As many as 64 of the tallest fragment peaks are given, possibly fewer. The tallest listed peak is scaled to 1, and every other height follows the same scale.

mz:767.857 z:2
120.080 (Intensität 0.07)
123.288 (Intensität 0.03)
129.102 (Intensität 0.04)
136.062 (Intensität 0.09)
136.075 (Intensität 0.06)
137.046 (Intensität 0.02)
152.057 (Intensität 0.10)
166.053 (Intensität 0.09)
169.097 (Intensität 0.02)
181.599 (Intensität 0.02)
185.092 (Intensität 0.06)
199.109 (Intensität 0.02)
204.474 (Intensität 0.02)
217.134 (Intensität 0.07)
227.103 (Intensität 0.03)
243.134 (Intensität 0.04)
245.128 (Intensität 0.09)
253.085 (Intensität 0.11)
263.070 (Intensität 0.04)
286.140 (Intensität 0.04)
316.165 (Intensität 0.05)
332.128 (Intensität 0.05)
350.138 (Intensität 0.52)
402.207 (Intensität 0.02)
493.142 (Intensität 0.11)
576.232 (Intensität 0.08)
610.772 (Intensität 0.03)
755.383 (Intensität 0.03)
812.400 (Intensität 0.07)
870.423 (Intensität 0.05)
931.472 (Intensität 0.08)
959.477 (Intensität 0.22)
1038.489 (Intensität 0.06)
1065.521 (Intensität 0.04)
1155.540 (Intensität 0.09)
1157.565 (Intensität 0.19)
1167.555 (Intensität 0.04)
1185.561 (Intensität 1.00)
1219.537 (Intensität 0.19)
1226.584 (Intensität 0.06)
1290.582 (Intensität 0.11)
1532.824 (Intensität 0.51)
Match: FPAPARDGFPEPSM(ox), probability 99%
Molecular formula: C69H99N17O21S; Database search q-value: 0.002; Species: Homo sapiens; Observed mass: 1533.699 Da; Residues the ladder does not order: F1-P2, P4-D7, P10-E11
Peak identities: 120.080: immonium F, 166.053: y1, 169.097: internal-PA, 185.092: internal-PS, 199.109: internal-PE-28, 217.134: a2, 227.103: internal-PE, 245.128: b2, 253.085: y2, 286.140: y3-64, 316.165: b3, 332.128: y3-18, 350.138: y3, 576.232: y5, 755.383: b7, 812.400: b8, 931.472: a9, 959.477: b9, 1155.540: y11-64, 1157.565: a11, 1167.555: b11-18, 1185.561: b11, 1219.537: y11, 1226.584: y12-64, 1290.582: y12

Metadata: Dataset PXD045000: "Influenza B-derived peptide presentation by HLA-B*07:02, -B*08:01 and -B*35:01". The biological source of the sample is Homo sapiens. The study identifies influenza B virus peptides presented by HLA-B*07:02, -B*08:01 and -B*35:01, using C1R B-lymphoblastoid cells transfected with each allele, infected with influenza B or left uninfected, and profiling HLA class I immunopeptidomes. This deposit holds the uninfected C1R.B*07:02 and C1R.B*35:01 samples, each split into 9 peptide fraction pools. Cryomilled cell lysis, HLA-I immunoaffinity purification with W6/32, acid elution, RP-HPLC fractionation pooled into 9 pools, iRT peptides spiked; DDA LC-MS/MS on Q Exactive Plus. The sample: strain: C1R.B*35:01; material: B-lymphoblastoid cells; genotype: transfected with HLA-B*35:01; treatment: uninfected; extract: HLA class I peptides immunopurified with W6/32 antibody; fraction: pool 1. The peptides under study were measured in the absence of a protease digestion step.